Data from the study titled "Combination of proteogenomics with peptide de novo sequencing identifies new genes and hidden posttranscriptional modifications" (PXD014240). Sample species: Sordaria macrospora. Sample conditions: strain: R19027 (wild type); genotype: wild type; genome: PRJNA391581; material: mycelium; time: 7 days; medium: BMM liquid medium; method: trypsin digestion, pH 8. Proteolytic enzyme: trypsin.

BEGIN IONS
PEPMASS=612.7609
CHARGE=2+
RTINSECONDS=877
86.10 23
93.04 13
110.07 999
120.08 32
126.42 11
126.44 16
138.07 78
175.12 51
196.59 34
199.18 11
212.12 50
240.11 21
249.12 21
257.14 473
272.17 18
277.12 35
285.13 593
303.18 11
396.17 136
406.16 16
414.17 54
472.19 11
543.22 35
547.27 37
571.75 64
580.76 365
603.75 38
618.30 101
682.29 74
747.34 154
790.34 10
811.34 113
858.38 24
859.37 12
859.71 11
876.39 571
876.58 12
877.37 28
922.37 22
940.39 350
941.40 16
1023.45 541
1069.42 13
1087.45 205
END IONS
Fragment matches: 175.12 (y1 +R), 682.29 (y6), 811.34 (y7 +E), 940.39 (y8 +E), 1087.45 (y9 +F), 285.13 (b2 +HF), 414.17 (b3 +E), 543.22 (b4 +E), 547.27 (y5-CH4SO), 618.30 (y6-CH4SO), 747.34 (y7-CH4SO), 876.39 (y8-CH4SO), 922.37 (y8-H2O), 1023.45 (y9-CH4SO), 396.17 (b3-H2O), 257.14 (a2), 580.76 (prec-CH4SO^2), 603.75 (prec-H2O^2), 249.12 (int. FE-CO), 277.12 (int. FE), 406.16 (int. FEE), 110.07 (immonium H), 120.08 (immonium F)
Peptide call: HFEEAM(ox)SMAR [0.60] / HFEEAMSM(ox)AR [0.40]
The peaks do not settle the modification site.
Organism: Sordaria macrospora
Observed mass: 1223.507 Da